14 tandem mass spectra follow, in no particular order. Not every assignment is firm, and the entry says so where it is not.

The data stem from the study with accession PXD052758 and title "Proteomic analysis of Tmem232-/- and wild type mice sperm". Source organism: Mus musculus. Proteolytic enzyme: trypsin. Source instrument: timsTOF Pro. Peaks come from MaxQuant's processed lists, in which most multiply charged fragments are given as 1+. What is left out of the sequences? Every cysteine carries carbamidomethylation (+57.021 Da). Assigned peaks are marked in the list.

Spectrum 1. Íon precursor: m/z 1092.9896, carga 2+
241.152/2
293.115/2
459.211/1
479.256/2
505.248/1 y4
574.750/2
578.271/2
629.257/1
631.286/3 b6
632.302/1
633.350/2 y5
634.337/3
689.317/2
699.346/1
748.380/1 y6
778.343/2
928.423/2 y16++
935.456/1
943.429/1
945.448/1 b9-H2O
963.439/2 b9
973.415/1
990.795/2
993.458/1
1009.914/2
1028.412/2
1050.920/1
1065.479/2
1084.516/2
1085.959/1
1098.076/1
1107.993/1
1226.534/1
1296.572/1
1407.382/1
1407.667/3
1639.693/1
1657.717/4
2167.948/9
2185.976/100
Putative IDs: {"AEESLTFNACADQDKLCGR": "90%"}
Share of listed intensity explained: 7%

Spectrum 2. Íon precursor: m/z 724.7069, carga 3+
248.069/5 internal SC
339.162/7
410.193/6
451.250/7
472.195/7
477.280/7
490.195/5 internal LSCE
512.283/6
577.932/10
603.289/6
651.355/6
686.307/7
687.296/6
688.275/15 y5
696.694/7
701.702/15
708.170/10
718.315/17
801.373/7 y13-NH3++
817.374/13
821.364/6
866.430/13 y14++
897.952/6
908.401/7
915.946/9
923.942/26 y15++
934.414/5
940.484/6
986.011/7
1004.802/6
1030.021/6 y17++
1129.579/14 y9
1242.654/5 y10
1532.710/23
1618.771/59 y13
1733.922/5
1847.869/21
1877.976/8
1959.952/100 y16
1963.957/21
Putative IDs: {"LVLDLSCEISLIKSECHR": "90%"}
Share of listed intensity explained: 49%

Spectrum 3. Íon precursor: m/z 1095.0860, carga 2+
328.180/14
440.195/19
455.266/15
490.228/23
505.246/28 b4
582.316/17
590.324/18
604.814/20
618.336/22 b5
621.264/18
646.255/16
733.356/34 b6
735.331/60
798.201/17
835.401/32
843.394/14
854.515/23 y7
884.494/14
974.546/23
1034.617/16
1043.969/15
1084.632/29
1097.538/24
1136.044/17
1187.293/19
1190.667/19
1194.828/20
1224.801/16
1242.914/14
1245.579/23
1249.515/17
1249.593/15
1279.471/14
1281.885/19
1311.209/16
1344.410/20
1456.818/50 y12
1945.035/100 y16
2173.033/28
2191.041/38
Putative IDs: {"LMPYLDPYITQPVIQIER": "90%"}
Share of listed intensity explained: 27%

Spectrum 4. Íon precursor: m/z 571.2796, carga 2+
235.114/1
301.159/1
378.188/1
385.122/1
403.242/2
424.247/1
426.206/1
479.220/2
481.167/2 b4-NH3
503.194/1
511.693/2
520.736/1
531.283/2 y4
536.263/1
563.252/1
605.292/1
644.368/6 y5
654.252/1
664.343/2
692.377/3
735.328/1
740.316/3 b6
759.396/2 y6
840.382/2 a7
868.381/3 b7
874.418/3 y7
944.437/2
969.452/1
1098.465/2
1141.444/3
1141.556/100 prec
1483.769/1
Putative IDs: {"[-17.0265]-QRDDLEQVR": "90%"}
Share of listed intensity explained: 78%

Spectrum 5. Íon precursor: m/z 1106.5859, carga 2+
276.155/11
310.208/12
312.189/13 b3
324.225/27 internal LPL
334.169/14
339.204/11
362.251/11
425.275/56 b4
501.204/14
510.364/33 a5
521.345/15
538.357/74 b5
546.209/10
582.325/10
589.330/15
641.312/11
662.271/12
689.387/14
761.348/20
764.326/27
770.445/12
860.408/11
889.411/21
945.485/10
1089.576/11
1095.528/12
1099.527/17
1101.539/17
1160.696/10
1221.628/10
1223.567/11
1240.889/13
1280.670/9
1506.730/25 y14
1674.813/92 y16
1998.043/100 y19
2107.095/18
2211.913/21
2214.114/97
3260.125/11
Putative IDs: {"TLPLIPAPEVFGMNANADITK": "90%"}
Share of listed intensity explained: 45%

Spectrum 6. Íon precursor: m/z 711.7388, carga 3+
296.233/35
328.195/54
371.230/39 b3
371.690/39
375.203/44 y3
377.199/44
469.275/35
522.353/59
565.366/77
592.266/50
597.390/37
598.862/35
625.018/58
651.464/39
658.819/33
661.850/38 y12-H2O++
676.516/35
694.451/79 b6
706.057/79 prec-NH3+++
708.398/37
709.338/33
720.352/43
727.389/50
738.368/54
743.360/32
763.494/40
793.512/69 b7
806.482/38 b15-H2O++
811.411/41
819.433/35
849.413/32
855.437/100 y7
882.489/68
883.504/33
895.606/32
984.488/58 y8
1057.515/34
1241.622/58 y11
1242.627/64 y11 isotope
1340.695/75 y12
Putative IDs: {"ELKPIIVVGSLELHTEPMK": "90%"}
Share of listed intensity explained: 38%

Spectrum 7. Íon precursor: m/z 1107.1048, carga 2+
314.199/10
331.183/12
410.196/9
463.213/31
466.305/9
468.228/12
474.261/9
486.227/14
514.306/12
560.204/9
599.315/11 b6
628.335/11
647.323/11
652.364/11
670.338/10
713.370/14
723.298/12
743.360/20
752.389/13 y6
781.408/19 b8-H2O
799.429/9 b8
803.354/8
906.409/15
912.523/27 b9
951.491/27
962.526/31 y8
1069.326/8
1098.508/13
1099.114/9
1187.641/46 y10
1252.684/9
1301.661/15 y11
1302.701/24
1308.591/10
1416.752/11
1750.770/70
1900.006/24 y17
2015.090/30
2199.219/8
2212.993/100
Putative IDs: {"ISIPMGSLINPQPITTFQQK": "90%"}
Share of listed intensity explained: 26%

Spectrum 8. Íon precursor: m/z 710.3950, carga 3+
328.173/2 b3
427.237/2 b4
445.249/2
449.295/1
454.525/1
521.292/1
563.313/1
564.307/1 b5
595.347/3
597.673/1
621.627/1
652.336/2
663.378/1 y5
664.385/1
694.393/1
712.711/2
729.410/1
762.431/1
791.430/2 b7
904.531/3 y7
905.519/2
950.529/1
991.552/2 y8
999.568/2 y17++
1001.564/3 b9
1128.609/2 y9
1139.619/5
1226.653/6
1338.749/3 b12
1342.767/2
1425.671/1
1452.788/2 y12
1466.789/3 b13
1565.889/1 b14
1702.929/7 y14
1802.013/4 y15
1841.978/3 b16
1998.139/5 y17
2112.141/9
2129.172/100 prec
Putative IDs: {"MPVVHLNPLHSLQVFEIR": "99%"}
Share of listed intensity explained: 76%

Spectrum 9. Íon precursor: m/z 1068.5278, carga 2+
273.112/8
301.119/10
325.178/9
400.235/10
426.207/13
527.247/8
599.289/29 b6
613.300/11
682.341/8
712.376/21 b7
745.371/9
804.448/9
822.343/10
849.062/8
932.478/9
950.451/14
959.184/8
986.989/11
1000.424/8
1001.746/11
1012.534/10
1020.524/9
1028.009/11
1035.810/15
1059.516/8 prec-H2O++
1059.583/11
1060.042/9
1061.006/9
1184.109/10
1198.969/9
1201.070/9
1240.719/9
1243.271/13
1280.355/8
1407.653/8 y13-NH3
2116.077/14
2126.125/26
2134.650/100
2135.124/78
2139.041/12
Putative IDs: {"AVNWAGIGELSAPSSLFECK": "60%"}

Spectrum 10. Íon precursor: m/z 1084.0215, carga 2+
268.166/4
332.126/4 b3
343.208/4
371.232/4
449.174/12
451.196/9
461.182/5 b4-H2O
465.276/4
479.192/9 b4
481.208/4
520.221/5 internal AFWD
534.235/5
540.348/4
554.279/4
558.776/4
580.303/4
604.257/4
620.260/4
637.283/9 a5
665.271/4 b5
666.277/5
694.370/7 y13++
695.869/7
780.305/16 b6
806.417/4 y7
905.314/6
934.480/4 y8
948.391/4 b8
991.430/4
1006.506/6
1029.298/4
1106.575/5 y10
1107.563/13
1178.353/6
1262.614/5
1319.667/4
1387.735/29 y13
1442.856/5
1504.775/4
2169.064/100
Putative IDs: {"EMAFWDPAITAQYLNSGPR": "90%"}
Share of listed intensity explained: 31%

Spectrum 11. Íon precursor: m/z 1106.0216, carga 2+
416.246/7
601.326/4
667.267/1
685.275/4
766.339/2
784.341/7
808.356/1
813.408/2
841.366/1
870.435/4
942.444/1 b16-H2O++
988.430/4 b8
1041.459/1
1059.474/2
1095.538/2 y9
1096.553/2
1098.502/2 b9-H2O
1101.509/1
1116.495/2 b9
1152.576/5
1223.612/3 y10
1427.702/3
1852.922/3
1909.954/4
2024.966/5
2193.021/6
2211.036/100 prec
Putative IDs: {"EPHWFPGHQPELDPPHYK": "60%", "MQLRRPSDQEVSESMDFR": "10%"}

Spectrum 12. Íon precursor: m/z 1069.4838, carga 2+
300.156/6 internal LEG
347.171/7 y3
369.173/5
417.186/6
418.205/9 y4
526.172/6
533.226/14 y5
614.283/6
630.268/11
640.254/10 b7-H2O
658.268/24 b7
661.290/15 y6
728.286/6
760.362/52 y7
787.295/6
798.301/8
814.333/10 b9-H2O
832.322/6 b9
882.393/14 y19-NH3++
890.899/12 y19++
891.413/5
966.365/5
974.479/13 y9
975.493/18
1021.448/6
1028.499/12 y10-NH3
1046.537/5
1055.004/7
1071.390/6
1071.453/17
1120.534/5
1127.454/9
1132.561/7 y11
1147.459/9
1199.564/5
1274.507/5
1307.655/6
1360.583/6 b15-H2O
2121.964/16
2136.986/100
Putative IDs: {"DLEGDGASSSSSATIVQDADGR": "90%"}
Share of listed intensity explained: 44%

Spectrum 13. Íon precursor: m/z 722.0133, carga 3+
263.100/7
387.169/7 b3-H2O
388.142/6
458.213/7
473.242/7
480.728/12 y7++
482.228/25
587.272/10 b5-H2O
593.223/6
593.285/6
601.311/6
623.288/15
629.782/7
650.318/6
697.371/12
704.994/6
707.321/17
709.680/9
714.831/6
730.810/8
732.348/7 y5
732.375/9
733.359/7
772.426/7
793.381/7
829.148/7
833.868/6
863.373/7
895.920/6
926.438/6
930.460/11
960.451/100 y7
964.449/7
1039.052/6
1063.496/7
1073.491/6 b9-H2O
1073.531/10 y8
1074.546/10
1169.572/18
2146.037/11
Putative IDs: {"QFELSEQTQLPMFLHCR": "90%"}
Share of listed intensity explained: 34%

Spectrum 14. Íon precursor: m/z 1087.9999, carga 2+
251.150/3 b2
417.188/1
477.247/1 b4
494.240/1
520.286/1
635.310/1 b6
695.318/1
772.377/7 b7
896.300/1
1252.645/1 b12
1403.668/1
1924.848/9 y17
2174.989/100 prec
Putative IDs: {"IHPEASHPAAIQQDSCEER": "90%"}
Share of listed intensity explained: 94%